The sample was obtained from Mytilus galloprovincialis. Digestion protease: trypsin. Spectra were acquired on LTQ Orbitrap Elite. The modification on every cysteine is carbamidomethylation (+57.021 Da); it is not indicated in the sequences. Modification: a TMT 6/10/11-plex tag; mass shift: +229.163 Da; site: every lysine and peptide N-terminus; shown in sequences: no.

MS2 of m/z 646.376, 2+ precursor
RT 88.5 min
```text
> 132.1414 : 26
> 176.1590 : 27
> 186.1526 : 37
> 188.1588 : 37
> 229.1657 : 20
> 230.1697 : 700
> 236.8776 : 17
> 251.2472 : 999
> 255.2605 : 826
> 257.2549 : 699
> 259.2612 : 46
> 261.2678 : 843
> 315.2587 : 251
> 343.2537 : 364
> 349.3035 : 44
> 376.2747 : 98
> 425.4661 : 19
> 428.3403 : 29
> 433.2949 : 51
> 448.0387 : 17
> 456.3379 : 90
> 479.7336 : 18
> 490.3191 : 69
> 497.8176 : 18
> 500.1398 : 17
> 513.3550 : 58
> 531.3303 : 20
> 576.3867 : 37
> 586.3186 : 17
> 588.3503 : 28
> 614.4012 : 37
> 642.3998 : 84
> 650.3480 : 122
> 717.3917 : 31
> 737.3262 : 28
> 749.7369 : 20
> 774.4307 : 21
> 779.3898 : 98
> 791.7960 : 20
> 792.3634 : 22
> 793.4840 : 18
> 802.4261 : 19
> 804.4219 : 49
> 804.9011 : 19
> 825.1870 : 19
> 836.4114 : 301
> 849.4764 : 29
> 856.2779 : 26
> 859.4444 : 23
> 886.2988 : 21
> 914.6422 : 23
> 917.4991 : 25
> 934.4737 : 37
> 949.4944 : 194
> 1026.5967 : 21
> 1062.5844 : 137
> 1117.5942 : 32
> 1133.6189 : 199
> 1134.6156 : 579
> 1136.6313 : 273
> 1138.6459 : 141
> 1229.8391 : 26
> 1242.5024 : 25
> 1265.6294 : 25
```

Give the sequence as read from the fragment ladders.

Precursor record: m/z 646.376 | charge 2+ | neutral mass 1290.737 Da.

y series, read from the C-terminus, beginning at water plus a proton (19.018):
y1 376.2747: +357.2569 = K(+229.16)
y2 433.2949: +57.0202 = G
y3 490.3191: +57.0242 = G
y4 650.3480: +160.0289 = C(+57.02)
y5 779.3898: +129.0418 = E
y6 836.4114: +57.0216 = G
y7 949.4944: +113.0830 = L/I
Last y ion to whole peptide (MH+): 342.25 = L/I with the terminal +229.16

b ladder as read from the N-terminus, with a proton (1.007) as the base:
b1 343.2537: +342.2464 = L/I with the terminal +229.16
b2 456.3379: +113.0842 = L/I
b3 513.3550: +57.0171 = G
b4 642.3998: +129.0448 = E
b5 802.4261: +160.0263 = C(+57.02)
b6 859.4444: +57.0183 = G
Subtract the last b ion from the whole peptide (MH+, less water): 414.29 = a gap that may be G + K(+229.16) (this step gives no order)

LIGECGGK, calculated mass 1290.737 Da, is the peptide that was matched. The mass differences alone cannot distinguish L from I.

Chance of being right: 0.99
Fragment ions: 376.2747 y1, 433.2949 y2, 490.3191 y3, 650.3480 y4, 779.3898 y5, 836.4114 y6, 949.4944 y7, 343.2537 b1, 456.3379 b2, 513.3550 b3, 642.3998 b4, 802.4261 b5, 859.4444 b6, 315.2587 a1, 428.3403 a2, 614.4012 a4, 774.4307 a5, 230.1697 intact tag